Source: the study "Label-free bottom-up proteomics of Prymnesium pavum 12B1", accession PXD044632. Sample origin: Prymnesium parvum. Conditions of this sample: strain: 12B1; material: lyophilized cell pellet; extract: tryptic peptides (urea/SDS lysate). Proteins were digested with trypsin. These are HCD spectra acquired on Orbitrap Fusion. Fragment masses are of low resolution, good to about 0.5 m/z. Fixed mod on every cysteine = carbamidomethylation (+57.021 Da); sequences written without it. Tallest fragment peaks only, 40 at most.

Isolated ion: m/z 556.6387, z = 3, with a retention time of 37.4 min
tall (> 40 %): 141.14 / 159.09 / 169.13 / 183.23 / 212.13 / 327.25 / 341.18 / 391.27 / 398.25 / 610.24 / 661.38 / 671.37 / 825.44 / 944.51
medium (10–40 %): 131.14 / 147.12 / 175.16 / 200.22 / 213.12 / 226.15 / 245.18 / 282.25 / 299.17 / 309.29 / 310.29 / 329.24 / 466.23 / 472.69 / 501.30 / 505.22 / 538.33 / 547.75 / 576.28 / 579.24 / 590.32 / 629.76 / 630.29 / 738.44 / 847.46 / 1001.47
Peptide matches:
1. KVVPNEGPDAAAKPFK (99%)
Modifications: none | Error: -6.0 ppm | Bond coverage: 9 of 15 | Measured neutral mass: 1666.894 Da | Order taken from the database: K1-V3, P4-N5, D9-A10, A12-K13, P14-F15
Fragment assignments: 147.12 = y1+, 200.22 = a2+, 299.17 = a3+, 309.29 = b3-H2O+, 327.25 = b3+, 391.27 = y3+, 472.69 = y9++, 501.30 = y10++ or y4-H2O+, 538.33 = b5+, 590.32 = y5+, 630.29 = b13-H2O++, 661.38 = y6+, 671.37 = y13++, 847.46 = y8+, 944.51 = y9+, 1001.47 = y10+